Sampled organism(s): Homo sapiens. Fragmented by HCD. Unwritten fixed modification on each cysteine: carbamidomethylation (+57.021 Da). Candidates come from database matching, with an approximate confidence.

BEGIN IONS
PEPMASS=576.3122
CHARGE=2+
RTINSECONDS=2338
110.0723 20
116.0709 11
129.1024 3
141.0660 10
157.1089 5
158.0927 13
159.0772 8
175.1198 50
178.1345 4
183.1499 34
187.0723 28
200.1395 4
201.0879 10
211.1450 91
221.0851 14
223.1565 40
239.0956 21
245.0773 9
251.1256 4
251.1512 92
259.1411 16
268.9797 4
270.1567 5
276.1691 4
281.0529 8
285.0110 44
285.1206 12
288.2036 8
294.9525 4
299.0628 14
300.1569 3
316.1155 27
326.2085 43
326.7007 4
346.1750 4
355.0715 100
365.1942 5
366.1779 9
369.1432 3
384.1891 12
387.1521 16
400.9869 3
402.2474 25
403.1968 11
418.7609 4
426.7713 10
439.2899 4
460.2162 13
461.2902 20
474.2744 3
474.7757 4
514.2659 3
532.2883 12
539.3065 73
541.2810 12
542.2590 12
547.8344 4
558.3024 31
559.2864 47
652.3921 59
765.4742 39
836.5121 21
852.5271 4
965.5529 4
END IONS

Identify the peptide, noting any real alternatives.
ADEALLHNLR
Certainty: 99%

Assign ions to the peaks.
539.3065 -> y4, 652.3921 -> y5, 175.1198 -> y1, 765.4742 -> y6, 187.0723 -> b2, 316.1155 -> b3, 402.2474 -> y3, 836.5121 -> y7, 110.0723 -> H immonium, 387.1521 -> b4, 158.0927 -> y1-17, 159.0772 -> a2, 288.2036 -> y2, 365.1942 -> int LHN, 157.1089 -> y1-18, 326.7007 -> y5^2+, 965.5529 -> y8, 474.7757 -> y8-18^2+ 13C, 418.7609 -> y7^2+, 474.2744 -> y8-18^2+, 369.1432 -> b4-18

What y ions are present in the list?
y1, y2, y3, y4, y5, y6, y7 and y8.

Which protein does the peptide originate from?
Filensin (BFSP1, Q12934), residues 148 to 157.

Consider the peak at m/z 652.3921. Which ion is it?
It is y5 at m/z 652.3921: the last 5 residues (LHNLR), charge 1+.

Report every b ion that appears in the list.
b2, b3 and b4.